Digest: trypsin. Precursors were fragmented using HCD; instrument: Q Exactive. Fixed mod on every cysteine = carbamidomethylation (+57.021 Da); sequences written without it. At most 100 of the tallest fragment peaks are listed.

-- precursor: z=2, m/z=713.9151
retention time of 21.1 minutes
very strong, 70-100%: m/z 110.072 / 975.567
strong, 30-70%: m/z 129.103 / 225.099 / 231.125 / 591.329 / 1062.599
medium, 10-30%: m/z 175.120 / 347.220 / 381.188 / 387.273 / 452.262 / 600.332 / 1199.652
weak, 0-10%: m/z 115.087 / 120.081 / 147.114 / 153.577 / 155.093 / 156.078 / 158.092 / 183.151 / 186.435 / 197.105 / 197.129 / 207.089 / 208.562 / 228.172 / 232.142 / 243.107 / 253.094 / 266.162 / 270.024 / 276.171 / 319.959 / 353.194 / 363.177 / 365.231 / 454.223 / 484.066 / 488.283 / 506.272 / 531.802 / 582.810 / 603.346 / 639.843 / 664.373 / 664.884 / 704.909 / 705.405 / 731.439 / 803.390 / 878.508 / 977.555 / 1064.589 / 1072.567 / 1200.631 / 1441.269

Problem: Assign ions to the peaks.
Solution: [(110.072, "imm H"), (120.081, "imm F"), (158.092, "y1-NH3"), (175.120, "y1"), (197.105, "internal HS-CO"), (207.089, "internal HS-H2O"), (225.099, "internal HS"), (228.172, "b2"), (266.162, "internal KH"), (276.171, "internal FK"), (347.220, "b3-H2O"), (353.194, "internal KHS"), (365.231, "b3"), (387.273, "y3"), (452.262, "b4"), (488.283, "y8 2+"), (531.802, "y9 2+"), (591.329, "y10-H2O 2+"), (600.332, "y10 2+"), (603.346, "y5"), (664.373, "y11 2+"), (704.909, "p-H2O 2+"), (705.405, "p-NH3 2+"), (731.439, "y6"), (878.508, "y7"), (975.567, "y8"), (1062.599, "y9"), (1199.652, "y10")]

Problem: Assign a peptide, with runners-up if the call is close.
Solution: VKHSPFKSELVR
Estimated confidence: very strong
Close rivals: -

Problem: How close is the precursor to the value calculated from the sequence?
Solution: The calculated m/z equals 713.9119; accordingly, the error equals +4.5 ppm.